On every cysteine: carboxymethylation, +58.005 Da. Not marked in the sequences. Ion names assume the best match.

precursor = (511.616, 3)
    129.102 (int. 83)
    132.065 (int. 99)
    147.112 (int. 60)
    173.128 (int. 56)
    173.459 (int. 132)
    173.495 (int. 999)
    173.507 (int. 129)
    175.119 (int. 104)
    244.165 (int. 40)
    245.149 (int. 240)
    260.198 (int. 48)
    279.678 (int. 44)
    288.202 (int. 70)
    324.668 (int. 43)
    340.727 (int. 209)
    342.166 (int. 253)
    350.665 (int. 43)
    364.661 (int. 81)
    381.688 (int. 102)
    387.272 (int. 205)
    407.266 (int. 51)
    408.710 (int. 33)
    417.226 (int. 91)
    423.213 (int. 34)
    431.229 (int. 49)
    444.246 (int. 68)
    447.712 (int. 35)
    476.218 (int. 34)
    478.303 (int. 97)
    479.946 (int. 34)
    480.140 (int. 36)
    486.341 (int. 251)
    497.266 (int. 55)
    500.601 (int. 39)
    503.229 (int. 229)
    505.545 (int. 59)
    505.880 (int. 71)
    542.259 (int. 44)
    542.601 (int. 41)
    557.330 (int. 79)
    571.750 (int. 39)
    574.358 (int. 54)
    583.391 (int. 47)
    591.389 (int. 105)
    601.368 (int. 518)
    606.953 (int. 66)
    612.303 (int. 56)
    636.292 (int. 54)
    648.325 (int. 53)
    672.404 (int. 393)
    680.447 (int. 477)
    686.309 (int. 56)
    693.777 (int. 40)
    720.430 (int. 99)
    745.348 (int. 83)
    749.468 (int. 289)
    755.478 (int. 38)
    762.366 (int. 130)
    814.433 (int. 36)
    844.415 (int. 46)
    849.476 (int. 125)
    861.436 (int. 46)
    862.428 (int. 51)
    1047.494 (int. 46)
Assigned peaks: y1 = 175.119, y2 = 288.202, b5(2+) = 324.668, b6(2+) = 381.688, y3 = 387.272, y4 = 486.341, y5 = 601.368, b5 = 648.325, y6 = 672.404, b6-17 = 745.348, b6 = 762.366, b7-17 = 844.415, b7 = 861.436, b9 = 1047.494
Best match: NPIHWNVADVVIR (99%)
Cleavages seen: 8 of 12; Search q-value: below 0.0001; Residues whose order the peaks leave open: N1-W5
Probable second peptide in the scan: KVESLQEEIAFLK/3 at m/z 511.96, with y1 = 147.112, y2 = 260.198, y3 = 407.266, b4 = 444.246, y4 = 478.303, b5 = 557.330, y5 = 591.389, y6 = 720.430, b7 = 814.433, y7 = 849.476

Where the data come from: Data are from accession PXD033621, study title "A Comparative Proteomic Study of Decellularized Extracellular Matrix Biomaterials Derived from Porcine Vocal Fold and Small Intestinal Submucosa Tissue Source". The origin of the sample is Sus scrofa. Recorded for this sample: material: vocal fold; treatment: native (not decellularized). The protease here was trypsin. Analysis was carried out on Orbitrap Fusion.